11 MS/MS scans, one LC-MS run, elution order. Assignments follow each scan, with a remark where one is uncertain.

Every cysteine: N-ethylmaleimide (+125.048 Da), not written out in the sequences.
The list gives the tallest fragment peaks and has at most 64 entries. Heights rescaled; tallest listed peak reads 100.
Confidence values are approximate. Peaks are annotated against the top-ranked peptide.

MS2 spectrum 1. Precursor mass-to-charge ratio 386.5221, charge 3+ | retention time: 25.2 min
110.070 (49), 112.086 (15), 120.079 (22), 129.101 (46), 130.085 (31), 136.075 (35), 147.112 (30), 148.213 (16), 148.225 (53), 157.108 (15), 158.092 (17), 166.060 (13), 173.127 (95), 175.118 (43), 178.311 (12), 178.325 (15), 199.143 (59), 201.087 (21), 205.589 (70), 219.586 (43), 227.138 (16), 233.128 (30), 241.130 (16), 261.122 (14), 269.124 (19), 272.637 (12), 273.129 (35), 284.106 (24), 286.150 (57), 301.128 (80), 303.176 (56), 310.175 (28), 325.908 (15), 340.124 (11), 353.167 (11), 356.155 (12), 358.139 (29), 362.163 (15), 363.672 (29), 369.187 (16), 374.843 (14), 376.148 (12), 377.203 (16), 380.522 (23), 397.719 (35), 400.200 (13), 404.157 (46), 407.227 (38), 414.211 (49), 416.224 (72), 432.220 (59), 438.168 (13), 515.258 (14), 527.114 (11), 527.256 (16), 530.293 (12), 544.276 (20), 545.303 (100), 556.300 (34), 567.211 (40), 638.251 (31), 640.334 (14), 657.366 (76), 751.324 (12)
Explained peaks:
| m/z | ion |
|---|---|
| 147.112 | y1 +K |
| 310.175 | y2 +Y |
| 407.227 | y3 +P |
| 286.150 | b2 +RE |
| 414.211 | b3 +Q |
| 567.211 | b4 +E(+23.96) |
| 284.106 | b4²⁺ |
| 638.251 | b5 +A |
| 751.324 | b6 +L |
| 129.101 | y1-H2O |
| 130.085 | y1-NH3 |
| 363.672 | y6-H2O²⁺ |
| 269.124 | b2-NH3 |
| 380.522 | prec-H2O³⁺ |
| 112.086 | imm R-NH3 |
| 136.075 | imm Y |
Proposed sequence: REQEALPYK, carrying an aluminium ion in place of three protons (+23.958 Da) at an undetermined site 90%
Observed mass: 1156.544 Da

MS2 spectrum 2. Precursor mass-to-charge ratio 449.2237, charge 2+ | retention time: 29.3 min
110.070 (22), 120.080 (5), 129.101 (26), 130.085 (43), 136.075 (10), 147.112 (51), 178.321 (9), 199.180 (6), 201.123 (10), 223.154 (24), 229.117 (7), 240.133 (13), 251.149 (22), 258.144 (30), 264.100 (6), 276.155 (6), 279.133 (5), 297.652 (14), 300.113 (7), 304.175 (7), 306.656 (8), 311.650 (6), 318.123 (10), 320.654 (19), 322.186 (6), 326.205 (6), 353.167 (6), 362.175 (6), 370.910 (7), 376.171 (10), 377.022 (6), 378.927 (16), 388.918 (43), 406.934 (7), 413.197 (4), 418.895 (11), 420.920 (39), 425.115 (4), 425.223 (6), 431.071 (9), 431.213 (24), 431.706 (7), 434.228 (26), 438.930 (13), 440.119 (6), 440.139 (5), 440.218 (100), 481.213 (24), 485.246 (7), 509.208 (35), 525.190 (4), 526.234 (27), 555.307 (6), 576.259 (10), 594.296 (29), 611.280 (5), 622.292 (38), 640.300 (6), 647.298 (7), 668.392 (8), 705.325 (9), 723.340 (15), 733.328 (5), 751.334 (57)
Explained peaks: -
Proposed sequence: unassigned
Observed mass: 896.433 Da

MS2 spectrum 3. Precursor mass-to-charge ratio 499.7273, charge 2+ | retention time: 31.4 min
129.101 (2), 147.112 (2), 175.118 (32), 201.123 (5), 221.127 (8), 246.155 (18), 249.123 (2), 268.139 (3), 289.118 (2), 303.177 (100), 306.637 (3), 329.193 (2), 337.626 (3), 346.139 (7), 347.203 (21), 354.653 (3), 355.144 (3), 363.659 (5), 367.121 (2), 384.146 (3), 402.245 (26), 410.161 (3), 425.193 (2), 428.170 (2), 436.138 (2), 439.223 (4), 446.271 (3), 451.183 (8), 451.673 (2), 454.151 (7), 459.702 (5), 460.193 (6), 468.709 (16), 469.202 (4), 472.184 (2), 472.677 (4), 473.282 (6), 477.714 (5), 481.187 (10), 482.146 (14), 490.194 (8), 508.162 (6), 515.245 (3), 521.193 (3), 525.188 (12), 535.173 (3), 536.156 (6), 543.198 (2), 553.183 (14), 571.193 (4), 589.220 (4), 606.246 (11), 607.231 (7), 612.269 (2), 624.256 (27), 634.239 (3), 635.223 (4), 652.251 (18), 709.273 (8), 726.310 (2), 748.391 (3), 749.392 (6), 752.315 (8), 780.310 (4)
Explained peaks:
| m/z | ion |
|---|---|
| 175.118 | y1 +R |
| 246.155 | y2 +A |
| 347.203 | y3 +T |
| 446.271 | y4 +V |
| 367.121 | b3 +D(+23.96)LN |
| 482.146 | b4 +D |
| 553.183 | b5 +A |
| 652.251 | b6 +V |
| 329.193 | y3-H2O |
| 535.173 | b5-H2O |
| 536.156 | b5-NH3 |
| 634.239 | b6-H2O |
| 635.223 | b6-NH3 |
| 454.151 | a4 |
| 525.188 | a5 |
| 624.256 | a6 |
Proposed sequence: DLNDAVTAR with an aluminium ion in place of three protons (+23.958 Da); the site is not settled 90%
Observed mass: 997.440 Da

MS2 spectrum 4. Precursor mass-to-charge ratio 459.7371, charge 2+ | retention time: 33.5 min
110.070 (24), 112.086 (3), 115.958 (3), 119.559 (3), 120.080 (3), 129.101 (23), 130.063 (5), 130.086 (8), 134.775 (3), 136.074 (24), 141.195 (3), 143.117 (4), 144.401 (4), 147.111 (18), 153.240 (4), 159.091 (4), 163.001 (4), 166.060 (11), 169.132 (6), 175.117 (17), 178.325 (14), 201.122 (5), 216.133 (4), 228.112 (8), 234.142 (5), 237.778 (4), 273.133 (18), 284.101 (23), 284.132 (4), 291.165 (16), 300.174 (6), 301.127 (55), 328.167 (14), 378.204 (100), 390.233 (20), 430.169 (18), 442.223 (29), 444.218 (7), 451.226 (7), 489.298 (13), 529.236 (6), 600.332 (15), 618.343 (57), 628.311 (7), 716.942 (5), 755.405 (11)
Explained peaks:
| m/z | ion |
|---|---|
| 147.111 | y1 +K |
| 234.142 | y2 +S |
| 291.165 | y3 +G |
| 390.233 | y4 +V |
| 489.298 | y5 +V |
| 618.343 | y6 +E |
| 755.405 | y7 +H |
| 378.204 | y7²⁺ |
| 301.127 | b2 +YH |
| 430.169 | b3 +E |
| 529.236 | b4 +V |
| 628.311 | b5 +V |
| 129.101 | y1-H2O |
| 130.086 | y1-NH3 |
| 216.133 | y2-H2O |
| 600.332 | y6-H2O |
| 273.133 | a2 |
| 451.226 | prec-NH3²⁺ |
| 110.070 | imm H |
| 136.074 | imm Y |
Proposed sequence: YHEVVGSK 99%
Calculated mass: 917.4607 Da | Share of listed intensity explained: 70% | Observed mass: 917.460 Da | Specificity: one end was not made by the enzyme

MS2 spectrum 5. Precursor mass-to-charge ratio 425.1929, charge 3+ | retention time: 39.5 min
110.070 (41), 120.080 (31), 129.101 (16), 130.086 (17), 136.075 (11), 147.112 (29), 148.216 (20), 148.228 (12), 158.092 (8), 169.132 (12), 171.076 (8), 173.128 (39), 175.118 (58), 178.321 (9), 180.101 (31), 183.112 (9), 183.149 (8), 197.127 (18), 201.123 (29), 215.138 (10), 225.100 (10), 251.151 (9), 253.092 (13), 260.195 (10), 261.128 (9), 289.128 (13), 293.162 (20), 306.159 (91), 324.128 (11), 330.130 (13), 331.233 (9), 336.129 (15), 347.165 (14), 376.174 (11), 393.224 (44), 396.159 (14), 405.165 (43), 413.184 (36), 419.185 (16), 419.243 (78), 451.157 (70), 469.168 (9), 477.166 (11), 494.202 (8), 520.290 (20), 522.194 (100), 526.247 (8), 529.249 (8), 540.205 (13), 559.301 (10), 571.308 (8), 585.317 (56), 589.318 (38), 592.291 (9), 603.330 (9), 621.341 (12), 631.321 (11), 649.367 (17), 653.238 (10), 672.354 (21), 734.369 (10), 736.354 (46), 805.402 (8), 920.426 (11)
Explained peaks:
| m/z | ion |
|---|---|
| 175.118 | y1 +R |
| 306.159 | y2 +M |
| 419.243 | y3 +L |
| 520.290 | y4 +T |
| 603.330 | y5 +T(-18.01) |
| 734.369 | y6 +M |
| 805.402 | y7 +A |
| 920.426 | y8 +D |
| 529.249 | y9²⁺ +H |
| 469.168 | b4 |
| 540.205 | b5 +A |
| 336.129 | b6²⁺ +M |
| 158.092 | y1-NH3 |
| 289.128 | y2-NH3 |
| 585.317 | y5-H2O |
| 293.162 | y5-H2O²⁺ |
| 451.157 | b4-H2O |
| 522.194 | b5-H2O |
| 653.238 | b6-H2O |
| 419.185 | prec-H2O³⁺ |
| 197.127 | internal-TL-H2O |
| 215.138 | internal-TL |
| 225.100 | internal-SH |
| 253.092 | internal-HD |
| 324.128 | internal-HDA |
| 110.070 | imm H |
Proposed sequence: ESHDAMT(-18.01)TLMR 60%; alternatively none of these 40%
Observed mass: 1272.557 Da

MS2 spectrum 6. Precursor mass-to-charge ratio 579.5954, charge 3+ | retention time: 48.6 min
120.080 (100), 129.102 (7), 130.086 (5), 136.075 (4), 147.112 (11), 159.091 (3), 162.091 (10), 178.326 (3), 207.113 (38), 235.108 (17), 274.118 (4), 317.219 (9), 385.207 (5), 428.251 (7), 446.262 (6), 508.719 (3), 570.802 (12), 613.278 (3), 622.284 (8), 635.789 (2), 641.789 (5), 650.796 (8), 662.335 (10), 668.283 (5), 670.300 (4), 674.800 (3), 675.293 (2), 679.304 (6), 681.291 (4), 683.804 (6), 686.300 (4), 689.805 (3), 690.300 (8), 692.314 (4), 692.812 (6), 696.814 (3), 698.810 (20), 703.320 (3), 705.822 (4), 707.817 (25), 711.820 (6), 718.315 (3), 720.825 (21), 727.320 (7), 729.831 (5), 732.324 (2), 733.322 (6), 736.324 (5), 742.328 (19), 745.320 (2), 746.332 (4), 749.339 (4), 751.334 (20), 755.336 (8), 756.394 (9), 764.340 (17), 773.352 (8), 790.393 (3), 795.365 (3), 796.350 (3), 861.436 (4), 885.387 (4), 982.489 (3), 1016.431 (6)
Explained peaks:
| m/z | ion |
|---|---|
| 147.112 | y1 +K |
| 317.219 | y3 +GL |
| 446.262 | y4 +E |
| 686.300 | y6 +SE(+23.96) |
| 885.387 | y8 +AQ |
| 1016.431 | y9 +M |
| 508.719 | y9²⁺ |
| 235.108 | b2 +FS |
| 622.284 | b7 |
| 129.102 | y1-H2O |
| 130.086 | y1-NH3 |
| 428.251 | y4-H2O |
| 668.283 | y6-H2O |
| 796.350 | y7-H2O |
| 613.278 | y12-H2O²⁺ |
| 274.118 | b3-H2O |
| 207.113 | a2 |
| 120.080 | imm F |
Proposed sequence: FSGTTGAVMAQSEEGLK plus an aluminium ion in place of three protons (+23.958 Da), site not determined 90%
Observed mass: 1735.764 Da

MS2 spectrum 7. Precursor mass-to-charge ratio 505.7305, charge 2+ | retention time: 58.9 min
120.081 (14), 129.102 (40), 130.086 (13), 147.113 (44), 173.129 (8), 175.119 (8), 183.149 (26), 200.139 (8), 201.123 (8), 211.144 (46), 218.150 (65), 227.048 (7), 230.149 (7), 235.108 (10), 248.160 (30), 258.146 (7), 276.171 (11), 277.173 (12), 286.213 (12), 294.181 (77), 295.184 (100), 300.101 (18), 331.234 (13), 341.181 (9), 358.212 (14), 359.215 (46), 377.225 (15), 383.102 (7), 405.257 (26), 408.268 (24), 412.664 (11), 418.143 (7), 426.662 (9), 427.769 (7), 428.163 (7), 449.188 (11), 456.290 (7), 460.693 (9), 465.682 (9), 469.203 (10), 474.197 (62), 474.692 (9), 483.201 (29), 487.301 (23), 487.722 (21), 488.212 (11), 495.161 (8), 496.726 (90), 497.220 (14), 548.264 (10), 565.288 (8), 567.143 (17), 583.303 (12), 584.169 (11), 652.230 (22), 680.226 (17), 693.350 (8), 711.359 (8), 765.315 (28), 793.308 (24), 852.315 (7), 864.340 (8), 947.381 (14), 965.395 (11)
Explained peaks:
| m/z | ion |
|---|---|
| 147.113 | y1 +K |
| 218.150 | y2 +A |
| 331.234 | y3 +I |
| 583.303 | y5 +D(+23.96)L |
| 711.359 | y6 +Q |
| 300.101 | b2 +CA |
| 428.163 | b3 +Q |
| 567.143 | b4 +D(+23.96) |
| 680.226 | b5 +L |
| 793.308 | b6 +I |
| 864.340 | b7 +A |
| 129.102 | y1-H2O |
| 130.086 | y1-NH3 |
| 200.139 | y2-H2O |
| 201.123 | y2-NH3 |
| 565.288 | y5-H2O |
| 693.350 | y6-H2O |
| 652.230 | a5 |
| 765.315 | a6 |
| 496.726 | prec-H2O²⁺ |
| 497.220 | prec-NH3²⁺ |
Proposed sequence: CAQDLIAK plus an aluminium ion in place of three protons (+23.958 Da), site not determined 90%
Observed mass: 1009.446 Da

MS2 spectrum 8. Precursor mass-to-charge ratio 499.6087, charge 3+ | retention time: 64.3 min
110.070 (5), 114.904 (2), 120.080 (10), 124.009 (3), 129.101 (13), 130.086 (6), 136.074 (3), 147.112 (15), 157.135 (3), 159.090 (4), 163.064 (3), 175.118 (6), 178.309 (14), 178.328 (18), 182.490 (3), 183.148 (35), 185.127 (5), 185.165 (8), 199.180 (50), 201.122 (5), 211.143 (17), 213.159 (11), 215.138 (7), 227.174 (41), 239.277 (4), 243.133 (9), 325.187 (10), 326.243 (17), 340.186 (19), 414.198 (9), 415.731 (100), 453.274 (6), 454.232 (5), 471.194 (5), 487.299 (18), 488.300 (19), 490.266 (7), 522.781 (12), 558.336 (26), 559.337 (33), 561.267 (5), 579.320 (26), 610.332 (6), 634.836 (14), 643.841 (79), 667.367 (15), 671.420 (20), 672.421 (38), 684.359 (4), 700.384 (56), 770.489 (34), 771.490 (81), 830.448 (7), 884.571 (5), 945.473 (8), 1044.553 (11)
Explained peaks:
| m/z | ion |
|---|---|
| 147.112 | y1 +K |
| 561.267 | y5 |
| 830.448 | y7 +LR |
| 415.731 | y7²⁺ |
| 945.473 | y8 +D |
| 1044.553 | y9 +V |
| 522.781 | y9²⁺ |
| 579.320 | y10²⁺ +I |
| 643.841 | y11²⁺ +E |
| 700.384 | y12²⁺ +L |
| 211.143 | b2 +PL |
| 340.186 | b3 +E |
| 453.274 | b4 +I |
| 667.367 | b6 +VD |
| 610.332 | b11²⁺ |
| 129.101 | y1-H2O |
| 130.086 | y1-NH3 |
| 634.836 | y11-H2O²⁺ |
| 183.148 | a2 |
| 185.165 | internal-IV-CO |
| 213.159 | internal-IV |
| 215.138 | internal-LE-CO |
| 243.133 | internal-LE |
Proposed sequence: PLEIVDLRPEGMK 99%
Calculated mass: 1495.8069 Da | Share of listed intensity explained: 49% | Observed mass: 1495.804 Da

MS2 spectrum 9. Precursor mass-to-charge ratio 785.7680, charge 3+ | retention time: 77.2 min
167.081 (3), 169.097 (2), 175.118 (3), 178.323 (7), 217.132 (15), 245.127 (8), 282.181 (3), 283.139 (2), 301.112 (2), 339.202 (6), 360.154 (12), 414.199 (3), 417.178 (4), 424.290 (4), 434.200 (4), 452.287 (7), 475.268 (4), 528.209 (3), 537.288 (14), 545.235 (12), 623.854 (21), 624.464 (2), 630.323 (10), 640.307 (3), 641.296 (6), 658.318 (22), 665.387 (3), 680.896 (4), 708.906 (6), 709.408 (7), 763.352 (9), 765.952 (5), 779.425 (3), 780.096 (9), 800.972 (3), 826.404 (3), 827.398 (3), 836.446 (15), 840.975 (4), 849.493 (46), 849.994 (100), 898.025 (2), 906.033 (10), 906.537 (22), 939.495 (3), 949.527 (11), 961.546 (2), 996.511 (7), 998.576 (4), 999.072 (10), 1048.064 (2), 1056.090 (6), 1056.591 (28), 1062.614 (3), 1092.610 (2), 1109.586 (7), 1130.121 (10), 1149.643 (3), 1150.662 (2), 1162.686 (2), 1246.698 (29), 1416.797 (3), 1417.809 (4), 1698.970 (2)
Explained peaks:
| m/z | ion |
|---|---|
| 175.118 | y1 +R |
| 537.288 | y4 +PHQ |
| 665.387 | y5 +K |
| 779.425 | y6 +N |
| 836.446 | y7 +G |
| 949.527 | y8 +I |
| 475.268 | y8²⁺ |
| 1062.614 | y9 +I |
| 1149.643 | y10 +S |
| 1246.698 | y11 +P |
| 623.854 | y11²⁺ |
| 1416.797 | y13 +GL |
| 708.906 | y13²⁺ |
| 800.972 | y15²⁺ +AL |
| 849.493 | y16²⁺ +P |
| 906.033 | y17²⁺ +L |
| 998.576 | y19²⁺ +GQ |
| 1056.090 | y20²⁺ +D |
| 245.127 | b2 +PF |
| 360.154 | b3 +D |
| 417.178 | b4 +G |
| 545.235 | b5 +Q |
| 658.318 | b6 +L |
| 826.404 | b8 +PA |
| 939.495 | b9 +L |
| 996.511 | b10 +G |
| 1109.586 | b11 +L |
| 840.975 | y16-NH3²⁺ |
| 961.546 | y18-NH3²⁺ |
| 528.209 | b5-NH3 |
| 640.307 | b6-H2O |
| 641.296 | b6-NH3 |
| 217.132 | a2 |
| 630.323 | a6 |
| 780.096 | prec-NH3³⁺ |
| 169.097 | internal-PA |
| 282.181 | internal-LPA |
| 301.112 | internal-DGQ |
| 339.202 | internal-QLP |
| 414.199 | internal-DGQL |
| 452.287 | internal-PALGL |
| 709.408 | y13²⁺ 13C |
| 1417.809 | y13 13C |
Proposed sequence: PFDGQLPALGLPSIIGNKPHQR 99%
Calculated mass: 2354.2859 Da | Share of listed intensity explained: 61% | Protein: Acetyl-CoA carboxylase (FGENESH: predicted gene_1.238, A0A0K3C6V6) | Observed mass: 2354.282 Da

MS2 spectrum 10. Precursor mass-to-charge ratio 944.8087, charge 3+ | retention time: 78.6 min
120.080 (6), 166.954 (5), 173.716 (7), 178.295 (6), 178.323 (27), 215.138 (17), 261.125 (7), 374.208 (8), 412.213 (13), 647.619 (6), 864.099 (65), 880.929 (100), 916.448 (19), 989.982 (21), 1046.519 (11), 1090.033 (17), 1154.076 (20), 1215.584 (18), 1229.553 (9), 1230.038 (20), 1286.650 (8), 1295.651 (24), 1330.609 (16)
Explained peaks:
| m/z | ion |
|---|---|
| 1215.584 | y13 |
| 1330.609 | y14 +N(+0.98) |
| 880.929 | y18²⁺ |
| 916.448 | y19²⁺ +A |
| 989.982 | y20²⁺ +F |
| 1046.519 | y21²⁺ +L |
| 1090.033 | y22²⁺ +S |
| 1154.076 | y23²⁺ +Q |
| 1295.651 | y26²⁺ +PSV |
| 864.099 | y26³⁺ |
| 1286.650 | y26-H2O²⁺ |
| 215.138 | a2 |
| 120.080 | imm F |
Proposed sequence: EIPSVQSLFAPPHVN(+0.98)GADVSSAPSTPAR 85%; alternatively none of these 15%
Calculated mass: 2831.4090 Da | Share of listed intensity explained: 76% | Observed mass: 2831.404 Da

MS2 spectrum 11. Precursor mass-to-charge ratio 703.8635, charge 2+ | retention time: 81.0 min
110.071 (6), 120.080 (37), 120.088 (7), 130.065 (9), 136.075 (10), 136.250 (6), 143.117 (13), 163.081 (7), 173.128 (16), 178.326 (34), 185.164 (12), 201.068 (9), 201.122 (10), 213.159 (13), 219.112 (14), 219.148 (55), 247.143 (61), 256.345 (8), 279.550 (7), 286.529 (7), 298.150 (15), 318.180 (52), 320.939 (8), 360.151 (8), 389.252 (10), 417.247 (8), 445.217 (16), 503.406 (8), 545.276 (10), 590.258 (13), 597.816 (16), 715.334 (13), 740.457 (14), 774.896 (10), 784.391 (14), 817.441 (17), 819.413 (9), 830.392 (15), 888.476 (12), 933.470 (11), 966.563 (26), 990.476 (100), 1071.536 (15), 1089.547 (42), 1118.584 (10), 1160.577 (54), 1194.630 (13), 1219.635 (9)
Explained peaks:
| m/z | ion |
|---|---|
| 298.150 | y3 +HAA |
| 445.217 | y4 +F |
| 819.413 | y7 +NFL |
| 990.476 | y9 +GN |
| 1089.547 | y10 +V |
| 545.276 | y10²⁺ |
| 1160.577 | y11 +A |
| 247.143 | b2 +VF |
| 318.180 | b3 +A |
| 417.247 | b4 +V |
| 219.148 | a2 |
| 389.252 | a4 |
| 219.112 | internal-FA |
| 110.071 | imm H |
| 120.080 | imm F |
Proposed sequence: VFAVGNNFLFHAA 99%
Calculated mass: 1405.7143 Da | Share of listed intensity explained: 55% | Protein: Eukaryotic translation initiation factor 3 subunit A (TIF32, A0A511K8Y7) | Observed mass: 1405.712 Da | Specificity: one end was not made by the enzyme

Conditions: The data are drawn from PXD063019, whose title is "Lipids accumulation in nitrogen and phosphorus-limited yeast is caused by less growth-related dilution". Organisms in this study: Yarrowia lipolytica and Rhodotorula toruloides. Cleavage enzyme: trypsin. Fragmentation type: HCD.